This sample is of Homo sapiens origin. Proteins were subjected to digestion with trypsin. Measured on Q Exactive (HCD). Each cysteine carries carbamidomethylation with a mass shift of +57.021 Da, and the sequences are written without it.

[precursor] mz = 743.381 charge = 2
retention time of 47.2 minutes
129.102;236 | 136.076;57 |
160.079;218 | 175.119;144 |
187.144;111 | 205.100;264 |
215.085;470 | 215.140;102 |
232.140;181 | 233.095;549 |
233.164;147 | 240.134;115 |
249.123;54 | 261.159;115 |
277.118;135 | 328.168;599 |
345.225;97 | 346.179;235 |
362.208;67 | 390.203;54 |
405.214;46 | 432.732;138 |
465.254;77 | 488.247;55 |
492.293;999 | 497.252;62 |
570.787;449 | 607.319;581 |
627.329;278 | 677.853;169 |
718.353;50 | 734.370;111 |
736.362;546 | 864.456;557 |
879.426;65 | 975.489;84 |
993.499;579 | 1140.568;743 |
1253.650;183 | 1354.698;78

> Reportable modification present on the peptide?
Yes, list deamidation on N8.

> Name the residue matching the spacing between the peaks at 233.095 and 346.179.
Taking the difference yields 113.084, in agreement with leucine or isoleucine (L/I), residue mass 113.084.

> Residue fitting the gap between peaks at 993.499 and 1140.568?
A difference of 147.069 is observed; it matches phenylalanine (F), residue mass 147.068.

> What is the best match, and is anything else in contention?
MTIFEKEN[Deamidated]FIGR (99%)

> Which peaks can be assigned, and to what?
y1: 175.119
y2: 232.140
y3: 345.225
y4: 492.293
y5: 607.319
y6: 736.362
y7: 864.456
y7^2: 432.732
y8: 993.499
y8^2: 497.252
y9: 1140.568
y9^2: 570.787
y10: 1253.650
y10^2: 627.329
y11: 1354.698
y11^2: 677.853
b2: 233.095
b3: 346.179
b7: 879.426
y6-18: 718.353
y8-18: 975.489
y8-18^2: 488.247
b2-18: 215.085
b3-18: 328.168
a2: 205.100
precursor-18^2: 734.370
internal TI-28: 187.144
internal TI: 215.140
internal IF-28: 233.164
internal FE-28: 249.123
internal IF: 261.159
internal FE: 277.118
internal TIF: 362.208
internal IFE: 390.203
internal FEK: 405.214